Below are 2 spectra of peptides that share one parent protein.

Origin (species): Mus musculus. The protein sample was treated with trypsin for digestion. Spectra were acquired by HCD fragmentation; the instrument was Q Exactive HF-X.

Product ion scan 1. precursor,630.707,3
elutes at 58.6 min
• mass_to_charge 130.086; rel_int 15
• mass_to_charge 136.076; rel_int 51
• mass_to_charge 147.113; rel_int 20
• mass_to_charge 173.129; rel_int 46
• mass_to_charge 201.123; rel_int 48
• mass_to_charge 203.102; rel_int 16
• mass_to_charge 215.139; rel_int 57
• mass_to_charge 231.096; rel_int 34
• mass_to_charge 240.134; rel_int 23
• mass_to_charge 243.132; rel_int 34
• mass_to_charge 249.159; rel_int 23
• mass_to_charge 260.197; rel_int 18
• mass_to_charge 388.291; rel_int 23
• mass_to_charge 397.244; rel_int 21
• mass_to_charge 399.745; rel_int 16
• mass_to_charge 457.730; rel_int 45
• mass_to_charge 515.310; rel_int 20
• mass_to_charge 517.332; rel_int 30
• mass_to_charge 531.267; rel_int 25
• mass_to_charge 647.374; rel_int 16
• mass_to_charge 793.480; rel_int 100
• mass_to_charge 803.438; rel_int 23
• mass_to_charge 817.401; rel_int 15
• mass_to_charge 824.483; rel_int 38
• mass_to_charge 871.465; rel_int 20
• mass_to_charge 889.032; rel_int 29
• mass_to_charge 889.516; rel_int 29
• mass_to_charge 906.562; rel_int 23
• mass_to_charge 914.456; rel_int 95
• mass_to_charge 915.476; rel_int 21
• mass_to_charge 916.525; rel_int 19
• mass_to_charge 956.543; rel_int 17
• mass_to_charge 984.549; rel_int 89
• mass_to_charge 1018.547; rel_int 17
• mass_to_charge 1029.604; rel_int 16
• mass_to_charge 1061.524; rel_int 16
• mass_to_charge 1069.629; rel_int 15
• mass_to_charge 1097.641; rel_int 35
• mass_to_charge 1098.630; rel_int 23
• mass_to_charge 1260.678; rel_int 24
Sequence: LEQVRSLSAIYLEKLK (99%)
Identified fragments:
* 793.480 = y6
* 984.549 = b9
* 215.139 = a2
* 136.076 = Imm-Y
* 201.123 = internal-SL
* 173.129 = internal-SL-CO
* 824.483 = y14++
* 1097.641 = b10
* 243.132 = b2
* 517.332 = y4
* 1260.678 = b11
* 388.291 = y3
* 906.562 = y7
* 397.244 = y6++
* 147.113 = y1
* 260.197 = y2
* 130.086 = y1-NH3
* 1069.629 = a10

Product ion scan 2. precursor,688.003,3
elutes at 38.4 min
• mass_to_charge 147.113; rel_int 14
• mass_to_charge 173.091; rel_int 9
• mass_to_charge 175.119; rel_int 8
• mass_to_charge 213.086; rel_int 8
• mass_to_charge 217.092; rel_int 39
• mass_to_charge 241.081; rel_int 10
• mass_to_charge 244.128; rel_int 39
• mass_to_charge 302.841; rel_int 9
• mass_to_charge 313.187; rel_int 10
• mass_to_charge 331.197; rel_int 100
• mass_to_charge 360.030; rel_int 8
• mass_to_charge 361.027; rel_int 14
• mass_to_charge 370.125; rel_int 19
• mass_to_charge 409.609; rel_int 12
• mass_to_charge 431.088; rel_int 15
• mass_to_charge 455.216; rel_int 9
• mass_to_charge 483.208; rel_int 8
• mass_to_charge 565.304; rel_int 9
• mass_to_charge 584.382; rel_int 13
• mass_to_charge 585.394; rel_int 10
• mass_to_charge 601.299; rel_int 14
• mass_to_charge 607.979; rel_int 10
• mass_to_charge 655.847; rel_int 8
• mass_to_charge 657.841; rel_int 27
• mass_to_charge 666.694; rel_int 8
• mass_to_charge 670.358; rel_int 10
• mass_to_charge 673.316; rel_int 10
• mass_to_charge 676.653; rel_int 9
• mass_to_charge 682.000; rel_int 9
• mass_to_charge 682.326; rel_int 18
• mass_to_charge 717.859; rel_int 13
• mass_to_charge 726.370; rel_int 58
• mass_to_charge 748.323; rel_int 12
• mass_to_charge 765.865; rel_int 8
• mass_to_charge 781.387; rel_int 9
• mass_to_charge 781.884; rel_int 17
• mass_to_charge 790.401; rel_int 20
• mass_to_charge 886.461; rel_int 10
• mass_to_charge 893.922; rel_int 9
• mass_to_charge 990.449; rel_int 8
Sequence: (-17.03)-QEELQHLEQQRQQQEK (99%)
Identified fragments:
* 726.370 = y11++
* 657.841 = y10++
* 790.401 = y12++
* 370.125 = b3
* 682.326 = precursor-NH3+++
* 781.884 = y12-NH3++
* 147.113 = y1
* 601.299 = y9++
* 717.859 = y11-NH3++
* 748.323 = b6
* 607.979 = y14+++
* 241.081 = b2
* 682.000 = precursor-H2O+++
* 781.387 = y12-H2O++
* 455.216 = a4
* 893.922 = b14++
* 483.208 = b4
* 990.449 = b8
* 213.086 = a2
* 765.865 = b12++

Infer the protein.
Plectin (Plec, Q9QXS1).